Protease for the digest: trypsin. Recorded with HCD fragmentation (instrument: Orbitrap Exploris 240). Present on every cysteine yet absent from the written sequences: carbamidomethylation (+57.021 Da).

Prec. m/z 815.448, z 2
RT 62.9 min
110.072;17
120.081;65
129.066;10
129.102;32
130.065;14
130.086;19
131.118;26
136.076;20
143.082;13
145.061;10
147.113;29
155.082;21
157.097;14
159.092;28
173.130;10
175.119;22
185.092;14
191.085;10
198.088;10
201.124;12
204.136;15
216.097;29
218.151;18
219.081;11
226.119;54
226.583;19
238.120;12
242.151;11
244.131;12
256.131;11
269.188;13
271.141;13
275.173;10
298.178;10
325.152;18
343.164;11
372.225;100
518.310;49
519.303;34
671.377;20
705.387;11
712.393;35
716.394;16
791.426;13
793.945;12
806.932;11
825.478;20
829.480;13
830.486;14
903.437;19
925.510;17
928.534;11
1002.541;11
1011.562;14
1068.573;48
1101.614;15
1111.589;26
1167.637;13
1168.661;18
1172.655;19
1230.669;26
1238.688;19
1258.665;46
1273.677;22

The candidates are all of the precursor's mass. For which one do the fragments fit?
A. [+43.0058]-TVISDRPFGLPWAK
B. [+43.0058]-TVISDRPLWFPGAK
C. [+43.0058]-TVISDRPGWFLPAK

It is B, [+43.0058]-TVISDRPLWFPGAK.

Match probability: 0.90
Fragment matches:
ion	m/z
y1 +K	147.113
y2 +A	218.151
y3 +G	275.173
y4 +P	372.225
y11	1273.677
b1 +[+43.0058]-T	145.061
b2 +V	244.131
b8	925.510
b9 +W	1111.589
b10 +F	1258.665
y1-H2O	129.102
y1-NH3	130.086
y2-NH3	201.124
b2-H2O	226.119
a10	1230.669
precursor-NH3++	806.932
F immonium	120.081
W immonium	159.092